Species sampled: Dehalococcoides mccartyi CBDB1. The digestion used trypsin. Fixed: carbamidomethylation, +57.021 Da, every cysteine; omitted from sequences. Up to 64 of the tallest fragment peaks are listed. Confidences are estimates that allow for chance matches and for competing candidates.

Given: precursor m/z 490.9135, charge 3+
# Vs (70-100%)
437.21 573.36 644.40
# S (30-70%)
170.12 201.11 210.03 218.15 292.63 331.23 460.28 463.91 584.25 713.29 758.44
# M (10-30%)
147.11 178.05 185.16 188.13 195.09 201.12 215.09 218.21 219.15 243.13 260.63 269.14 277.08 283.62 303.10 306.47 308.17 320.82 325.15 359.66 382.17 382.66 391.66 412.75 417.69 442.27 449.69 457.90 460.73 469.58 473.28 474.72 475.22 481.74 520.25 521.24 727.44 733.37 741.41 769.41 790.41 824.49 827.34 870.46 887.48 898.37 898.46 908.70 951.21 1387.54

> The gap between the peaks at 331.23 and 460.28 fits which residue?
The distance between the peaks is 129.05, which fits the residue mass of glutamate (E), 129.04.

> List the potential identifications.
HGLEM(ox)ENALELAK [0.99]

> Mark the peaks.
437.21: b_4, 644.40: y_6, 573.36: y_5, 460.28: y_4, 584.25: b_5, 331.23: y_3, 758.44: y_7, 713.29: b_6, 218.15: y_2, 292.63: b_5++, 469.58: parent-CH4SO+++, 449.69: b_8++, 308.17: b_3, 147.11: y_1, 898.37: b_8, 520.25: b_5-CH4SO, 442.27: y_4-H2O, 195.09: b_2, 887.48: y_8, 827.34: b_7, 741.41: y_7-NH3, 243.13: LE internal, 870.46: y_8-NH3, 283.62: b_5-H2O++, 201.12: y_2-NH3, 277.08: EM(ox) internal

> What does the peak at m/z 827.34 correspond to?
The peak at m/z 827.34 is the ion b_7, which here means the first 7 residues (HGLEMEN), charge 1+.

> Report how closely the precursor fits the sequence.
Theoretical m/z = 490.9134, thus error = +0.2 ppm.

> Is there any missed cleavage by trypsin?
The peptide contains none.